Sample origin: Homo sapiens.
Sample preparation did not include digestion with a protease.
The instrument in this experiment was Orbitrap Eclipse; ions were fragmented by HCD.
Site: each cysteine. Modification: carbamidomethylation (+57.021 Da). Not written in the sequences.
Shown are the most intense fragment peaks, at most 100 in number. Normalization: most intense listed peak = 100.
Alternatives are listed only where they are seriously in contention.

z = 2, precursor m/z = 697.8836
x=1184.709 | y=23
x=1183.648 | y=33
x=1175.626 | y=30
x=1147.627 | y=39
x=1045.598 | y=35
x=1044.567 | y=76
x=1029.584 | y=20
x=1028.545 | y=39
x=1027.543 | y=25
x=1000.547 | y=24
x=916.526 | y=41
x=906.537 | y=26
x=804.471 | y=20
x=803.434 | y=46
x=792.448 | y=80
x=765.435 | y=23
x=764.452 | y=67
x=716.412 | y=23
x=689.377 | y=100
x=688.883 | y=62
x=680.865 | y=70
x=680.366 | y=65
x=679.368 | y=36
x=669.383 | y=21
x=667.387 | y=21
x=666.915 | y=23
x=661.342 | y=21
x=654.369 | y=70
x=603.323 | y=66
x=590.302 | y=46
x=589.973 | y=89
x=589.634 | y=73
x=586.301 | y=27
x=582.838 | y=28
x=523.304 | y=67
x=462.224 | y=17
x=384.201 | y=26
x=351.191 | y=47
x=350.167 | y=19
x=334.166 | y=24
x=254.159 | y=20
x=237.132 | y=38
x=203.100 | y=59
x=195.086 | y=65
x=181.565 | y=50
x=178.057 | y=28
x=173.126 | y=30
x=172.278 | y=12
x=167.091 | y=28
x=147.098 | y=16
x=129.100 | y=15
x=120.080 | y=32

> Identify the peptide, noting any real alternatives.
GHRQLSLPRFPS (confidence 0.99)

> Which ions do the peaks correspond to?
120.08 = F immonium, 167.09 = a2, 195.09 = b2, 203.10 = y2, 254.16 = int(PR), 334.17 = b3-NH3, 350.17 = y3, 351.19 = b3, 462.22 = b4-NH3, 523.30 = b9^2+, 586.30 = y5-NH3, 603.32 = y5, 661.34 = b6-H2O, 669.38 = y11^2+, 679.37 = b6, 688.88 = prec-H2O^2+, 689.38 = prec-NH3^2+, 716.41 = y6, 764.45 = a7, 792.45 = b7, 803.43 = y7, 916.53 = y8, 1027.54 = y9-NH3, 1044.57 = y9, 1045.60 = b9, 1175.63 = b10-NH3, 1183.65 = y10-NH3

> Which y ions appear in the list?
y2, y3, y5, y6, y7, y8, y9 and y11.

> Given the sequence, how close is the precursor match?
The calculated value is m/z 697.8862, and the resulting error is -3.7 ppm.

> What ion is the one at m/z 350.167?
Ion y3 is the peak at m/z 350.167: the last 3 residues (FPS), charge 1+.